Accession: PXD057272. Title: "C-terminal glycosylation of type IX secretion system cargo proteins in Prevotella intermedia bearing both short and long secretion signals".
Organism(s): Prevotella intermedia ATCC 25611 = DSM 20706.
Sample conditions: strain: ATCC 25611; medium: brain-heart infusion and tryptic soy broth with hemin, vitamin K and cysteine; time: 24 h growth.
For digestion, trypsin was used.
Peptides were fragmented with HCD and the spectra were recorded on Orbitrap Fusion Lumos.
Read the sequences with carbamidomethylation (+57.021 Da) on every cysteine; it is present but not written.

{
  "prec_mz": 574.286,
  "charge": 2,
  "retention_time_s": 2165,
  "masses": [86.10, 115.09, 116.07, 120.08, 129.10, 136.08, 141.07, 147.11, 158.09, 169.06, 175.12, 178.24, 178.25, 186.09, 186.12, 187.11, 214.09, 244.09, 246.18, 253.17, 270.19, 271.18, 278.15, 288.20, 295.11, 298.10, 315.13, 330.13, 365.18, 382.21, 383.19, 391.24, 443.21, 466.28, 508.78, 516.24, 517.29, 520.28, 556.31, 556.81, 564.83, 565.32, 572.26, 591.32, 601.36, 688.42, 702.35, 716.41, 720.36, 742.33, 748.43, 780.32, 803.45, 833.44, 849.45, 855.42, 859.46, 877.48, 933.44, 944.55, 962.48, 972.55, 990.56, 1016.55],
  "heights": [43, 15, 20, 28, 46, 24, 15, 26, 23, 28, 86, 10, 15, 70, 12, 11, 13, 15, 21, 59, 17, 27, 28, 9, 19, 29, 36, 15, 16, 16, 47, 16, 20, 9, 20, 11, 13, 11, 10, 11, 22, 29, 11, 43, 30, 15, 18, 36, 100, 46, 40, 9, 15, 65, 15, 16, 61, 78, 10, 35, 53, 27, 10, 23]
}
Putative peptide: ANELEAEIMK
Confidence: 0.99
Elemental formula: C48H82N12O18S | Matched intensity: 38% | Bonds covered: 8 of 9 | Neutral mass: 1146.557 Da | Residues the ladder does not order: A1-N2
Matched peaks: [(86.10, "imm L/I"), (129.10, "y_1-H2O"), (147.11, "y_1"), (158.09, "a_2"), (169.06, "b_2-NH3"), (186.09, "b_2"), (278.15, "y_2"), (298.10, "b_3-NH3"), (315.13, "b_3"), (330.13, "int EAE"), (391.24, "y_3"), (443.21, "int ELEA"), (520.28, "y_4"), (591.32, "y_5"), (702.35, "y_6-H2O"), (720.36, "y_6"), (833.44, "y_7"), (962.48, "y_8")]